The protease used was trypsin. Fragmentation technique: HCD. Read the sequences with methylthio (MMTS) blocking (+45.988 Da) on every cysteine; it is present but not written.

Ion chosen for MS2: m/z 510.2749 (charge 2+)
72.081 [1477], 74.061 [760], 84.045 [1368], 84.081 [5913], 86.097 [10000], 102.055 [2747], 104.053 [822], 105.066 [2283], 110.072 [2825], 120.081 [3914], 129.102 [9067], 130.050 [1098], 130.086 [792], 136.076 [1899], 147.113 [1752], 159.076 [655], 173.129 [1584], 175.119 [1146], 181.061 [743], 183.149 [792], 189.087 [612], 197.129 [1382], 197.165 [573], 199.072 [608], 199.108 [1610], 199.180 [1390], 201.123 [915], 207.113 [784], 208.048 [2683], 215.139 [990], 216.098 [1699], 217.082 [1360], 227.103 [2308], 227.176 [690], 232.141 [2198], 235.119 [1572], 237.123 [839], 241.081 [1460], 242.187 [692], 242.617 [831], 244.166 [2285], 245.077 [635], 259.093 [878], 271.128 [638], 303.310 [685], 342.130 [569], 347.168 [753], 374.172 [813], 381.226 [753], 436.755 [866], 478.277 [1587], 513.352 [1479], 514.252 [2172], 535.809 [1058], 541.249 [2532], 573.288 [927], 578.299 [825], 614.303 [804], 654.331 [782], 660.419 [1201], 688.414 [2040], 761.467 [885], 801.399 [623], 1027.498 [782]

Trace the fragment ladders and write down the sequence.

The 2+ precursor ion, m/z 510.2749, has neutral mass 1018.535 Da.

y series, reading in from the C-terminus, initial value water plus a proton (19.018):
y1 147.113: +128.095 = K
y2 244.166: +97.053 = P
y4 513.352: +269.186 = possibly L/I + R
y5 660.419: +147.067 = F
y6 761.467: +101.048 = T
Subtract the last y ion from the whole peptide (MH+): 258.08 = possibly E + E

Take a proton (1.007) as the start and read the b series from the N-terminus:
b1 130.050: +129.043 = possibly E
b2 259.093: +129.043 = E

So far the sequence reads (129.043 Da)ETF(269.186 Da)PK, with masses in place of the unread parts.

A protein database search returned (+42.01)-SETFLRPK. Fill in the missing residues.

129.043: (+42.01)-S, 129.043 by calculation
269.186: LR, 269.185 by calculation
The peptide's calculated mass is 1018.545 Da.

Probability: 90%
What each peak is: 74.061 -> immonium T, 84.045 -> immonium E-18, 84.081 -> immonium K-17, 86.097 -> immonium L/I, 102.055 -> a1, 120.081 -> immonium F, 129.102 -> y1-18, 130.050 -> b1, 130.086 -> y1-17, 147.113 -> y1, 241.081 -> b2-18, 244.166 -> y2, 259.093 -> b2, 342.130 -> b3-18, 436.755 -> y7-18^2, 513.352 -> y4, 660.419 -> y5, 761.467 -> y6
Probable co-eluting peptide: LLEEEPEPLPHPK, charge 3, m/z 509.94; its peaks: 227.176 -> b2, 381.226 -> y3, 478.277 -> y4, 614.303 -> b5, 688.414 -> y6